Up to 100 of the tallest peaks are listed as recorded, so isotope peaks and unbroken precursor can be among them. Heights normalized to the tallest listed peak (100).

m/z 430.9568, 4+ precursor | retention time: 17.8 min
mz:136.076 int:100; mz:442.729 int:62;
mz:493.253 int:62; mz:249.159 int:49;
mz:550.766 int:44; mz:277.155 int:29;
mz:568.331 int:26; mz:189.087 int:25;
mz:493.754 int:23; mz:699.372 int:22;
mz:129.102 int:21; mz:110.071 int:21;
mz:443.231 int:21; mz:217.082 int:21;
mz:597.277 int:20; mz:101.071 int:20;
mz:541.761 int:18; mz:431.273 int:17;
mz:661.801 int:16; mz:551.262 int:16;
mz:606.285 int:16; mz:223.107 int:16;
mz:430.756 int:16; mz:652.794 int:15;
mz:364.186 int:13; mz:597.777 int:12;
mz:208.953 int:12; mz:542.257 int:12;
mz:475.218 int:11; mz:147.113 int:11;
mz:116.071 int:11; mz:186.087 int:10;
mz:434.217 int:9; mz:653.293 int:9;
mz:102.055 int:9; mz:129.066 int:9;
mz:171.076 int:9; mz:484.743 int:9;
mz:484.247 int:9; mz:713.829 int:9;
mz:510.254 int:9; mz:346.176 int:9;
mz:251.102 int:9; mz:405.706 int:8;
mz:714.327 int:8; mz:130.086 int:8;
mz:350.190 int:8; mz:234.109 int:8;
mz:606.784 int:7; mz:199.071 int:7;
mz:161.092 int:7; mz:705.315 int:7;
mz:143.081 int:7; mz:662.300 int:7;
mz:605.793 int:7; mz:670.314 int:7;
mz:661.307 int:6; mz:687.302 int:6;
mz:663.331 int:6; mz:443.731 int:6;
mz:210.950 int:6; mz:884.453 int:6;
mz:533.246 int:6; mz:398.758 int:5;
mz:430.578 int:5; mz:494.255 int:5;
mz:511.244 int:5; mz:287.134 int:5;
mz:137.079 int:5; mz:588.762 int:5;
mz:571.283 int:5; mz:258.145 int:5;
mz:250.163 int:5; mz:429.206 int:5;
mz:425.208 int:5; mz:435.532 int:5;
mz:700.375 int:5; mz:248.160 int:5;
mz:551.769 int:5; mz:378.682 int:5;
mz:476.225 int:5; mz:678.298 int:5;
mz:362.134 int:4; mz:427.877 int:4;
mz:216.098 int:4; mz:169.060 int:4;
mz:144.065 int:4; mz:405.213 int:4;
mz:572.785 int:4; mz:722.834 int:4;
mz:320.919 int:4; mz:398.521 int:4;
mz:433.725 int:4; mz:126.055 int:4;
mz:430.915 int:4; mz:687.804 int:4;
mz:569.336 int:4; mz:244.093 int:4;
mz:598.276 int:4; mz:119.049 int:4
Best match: IYSEQDTGQMHRQK (near certain)
Molecular formula: C71H113N23O25S; Theoretical neutral mass: 1719.7999 Da; Intensity explained: 71%; Backbone bonds with an ion: 8 of 13; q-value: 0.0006; Source protein: Pyruvate carboxylase, mitochondrial (PC, P11498); Protein positions: 66-79; Species: Homo sapiens; Order taken from the database: I1-Y2, E4-Q5, G8-Q9, H11-Q13
Ions assigned:
Imm-Q 101.071
Imm-E 102.055
Imm-H 110.071
y1-18 129.102
y1-17 130.086
Imm-Y 136.076
Imm-Y 13C 137.079
y1 147.113
GQ internal 186.087
SE-28 internal 189.087
SE-18 internal 199.071
QD-28 internal 216.098
SE internal 217.082
YS-28 internal 223.107
QD internal 244.093
a2 249.159
a2 13C 250.163
YS internal 251.102
y2-17 258.145
b2 277.155
TGQ internal 287.134
b3-18 346.176
y5^2 350.190
b3 364.186
y6-17^2 405.706
MHR internal 425.208
y7-17^2 434.217
y7^2 442.729
y7^2 13C 443.231
y7^2 13C2 443.731
b4-18 475.218
b4-18 13C 476.225
y8-18^2 484.247
y8-17^2 484.743
y8^2 493.253
y8^2 13C 493.754
y8^2 13C2 494.255
y9-18^2 541.761
y9-18^2 13C 542.257
y9^2 550.766
y4 568.331
y4 13C 569.336
y10-18^2 605.793
y10-17^2 606.285
y10-17^2 13C 606.784
y11-18^2 670.314
y5 699.372
y5 13C 700.375
y12-18^2 713.829
y12-18^2 13C 714.327
y12^2 722.834
y7 884.453

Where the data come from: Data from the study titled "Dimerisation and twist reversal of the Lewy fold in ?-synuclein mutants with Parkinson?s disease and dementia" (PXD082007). Sampled organism(s): Homo sapiens. The sample: material: brain; extract: sarkosyl-insoluble fraction; method: label-free LC-MS/MS, Q Exactive Plus. The digest was prepared with trypsin. Fragmentation method: HCD.